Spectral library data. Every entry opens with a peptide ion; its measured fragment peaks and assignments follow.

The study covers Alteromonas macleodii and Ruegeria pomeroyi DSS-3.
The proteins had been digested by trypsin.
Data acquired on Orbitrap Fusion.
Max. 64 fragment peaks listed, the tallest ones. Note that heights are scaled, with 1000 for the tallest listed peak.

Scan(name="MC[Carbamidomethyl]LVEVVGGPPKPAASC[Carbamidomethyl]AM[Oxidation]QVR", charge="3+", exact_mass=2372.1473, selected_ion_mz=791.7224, mz=np.array([155.081, 159.091, 175.119, 185.164, 201.069, 201.123, 212.103, 213.158, 217.137, 226.155, 229.117, 245.132, 246.127, 264.082, 272.172, 274.122, 275.051, 292.078, 306.159, 314.153, 323.207, 328.187, 342.203, 373.190, 380.229, 404.123, 405.162, 502.234, 504.230, 633.273, 682.858, 714.856, 739.880, 743.364, 771.877, 789.417, 821.413, 838.952, 870.948, 871.451, 873.484, 874.476, 878.403, 903.472, 935.465, 938.005, 952.999, 984.997, 989.538, 997.500, 1009.553, 1010.048, 1032.047, 1032.549, 1033.534, 1041.545, 1042.516, 1043.505, 1106.502, 1234.599, 1267.666, 1331.650, 1364.684, 1478.744]), height=np.array([114, 162, 340, 175, 128, 142, 61, 180, 90, 329, 181, 172, 162, 169, 180, 139, 137, 1000, 96, 438, 716, 127, 249, 142, 104, 93, 652, 139, 102, 129, 297, 366, 235, 101, 381, 283, 337, 177, 150, 205, 144, 129, 142, 304, 287, 108, 200, 244, 97, 57, 91, 206, 120, 214, 113, 210, 680, 280, 587, 99, 112, 171, 58, 110]), annotation=["internal GP", "", "y1", "internal LV-CO", "", "internal VE-CO", "internal GGP", "internal LV", "", "internal PK", "internal VE", "", "internal C[Carbamidomethyl]L-CO", "a2", "", "internal C[Carbamidomethyl]L", "", "b2", "", "", "internal PPK", "internal VEV", "internal LVE", "internal C[Carbamidomethyl]LV", "internal GPPK", "", "b3", "internal C[Carbamidomethyl]LVE", "b4", "b5", "b13++", "y13++", "y15-CH4SO++", "y14++", "y15++", "y16-CH4SO++", "y16++", "y17-CH4SO++", "y17++", "y17++ 13C", "", "", "", "y18-CH4SO++", "y18++", "", "y19-CH4SO++", "y19++", "", "", "", "", "", "y20-H2O++", "", "y20++", "b10", "", "y10", "y11", "b12", "y12", "", "y15-CH4SO"])
ID confidence: 99%

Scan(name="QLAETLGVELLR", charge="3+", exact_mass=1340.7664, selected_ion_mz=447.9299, mz=np.array([156.113, 157.097, 157.108, 158.092, 167.056, 169.133, 171.112, 173.092, 175.119, 185.128, 186.087, 187.144, 196.143, 197.129, 199.180, 201.087, 201.123, 212.103, 213.086, 214.155, 215.138, 224.139, 225.124, 242.149, 243.133, 263.138, 271.176, 284.124, 286.139, 288.202, 295.175, 296.159, 299.171, 302.134, 313.185, 314.173, 338.165, 359.026, 360.027, 361.025, 399.227, 401.287, 424.217, 485.713, 507.254, 508.241, 512.318, 513.309, 525.264, 530.329, 543.276, 556.832, 558.253, 578.272, 629.395, 675.320, 678.349, 686.419, 695.373, 714.372]), height=np.array([23, 108, 21, 104, 24, 21, 24, 21, 540, 40, 21, 46, 41, 159, 101, 78, 33, 20, 44, 40, 84, 113, 22, 118, 43, 27, 146, 119, 89, 221, 24, 86, 23, 40, 90, 25, 35, 28, 39, 280, 29, 428, 108, 27, 148, 97, 117, 34, 133, 1000, 119, 45, 26, 49, 137, 139, 31, 641, 106, 31]), annotation=["", "internal GV", "y1-H2O", "y1-NH3", "", "", "internal LG", "internal AE-CO", "y1", "internal LA", "", "internal TL-CO", "", "internal TL-H2O", "", "internal AE", "", "", "", "a2", "internal TL", "b2-H2O", "b2-NH3", "b2", "internal EL", "", "y2-NH3", "internal AET-H2O", "internal GVE", "y2", "b3-H2O", "b3-NH3", "", "internal AET", "b3", "internal LAE", "", "", "", "", "", "y3", "b4-H2O", "", "", "", "y4-H2O", "", "b5-H2O", "y4", "b5", "", "", "", "y5", "", "", "y6", "b7-H2O", ""])
ID confidence: 99%

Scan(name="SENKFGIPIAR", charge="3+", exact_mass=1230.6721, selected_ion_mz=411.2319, mz=np.array([154.050, 155.081, 157.133, 158.092, 166.086, 171.076, 173.092, 173.128, 175.119, 183.149, 185.128, 186.123, 189.087, 201.087, 201.123, 203.121, 209.091, 209.140, 211.144, 217.081, 226.118, 228.650, 229.129, 242.186, 243.146, 246.156, 249.160, 254.113, 267.108, 272.124, 277.154, 282.181, 294.181, 339.204, 342.214, 343.160, 357.214, 359.240, 363.707, 374.703, 385.208, 407.266, 439.266, 447.233, 456.293, 458.305, 478.303, 489.264, 490.280, 532.323, 545.806, 549.340, 588.277, 589.350, 626.399, 646.281, 660.375, 663.309, 678.381, 726.406, 749.416, 760.374, 773.467, 855.449]), height=np.array([45, 61, 47, 81, 82, 54, 76, 50, 373, 321, 43, 30, 163, 130, 32, 30, 41, 32, 143, 111, 103, 356, 135, 168, 66, 292, 42, 42, 32, 264, 53, 46, 375, 31, 36, 66, 33, 426, 61, 38, 42, 83, 84, 44, 1000, 33, 77, 72, 162, 73, 56, 132, 123, 104, 50, 39, 46, 242, 104, 55, 51, 34, 60, 36]), annotation=["", "", "internal IA-CO", "y1-NH3", "", "", "", "", "y1", "", "internal IA", "", "a2", "", "", "", "", "", "", "b2", "", "y4++", "y2-NH3", "", "internal NK", "y2", "", "", "", "", "", "internal PIA", "", "y9+++", "y3-NH3", "", "", "y3", "", "", "", "", "y4-NH3", "internal NKFG", "y4", "", "", "", "", "", "", "", "b5-H2O", "", "y6", "b6-NH3", "", "b6", "", "", "", "", "y7", ""])
ID confidence: 99%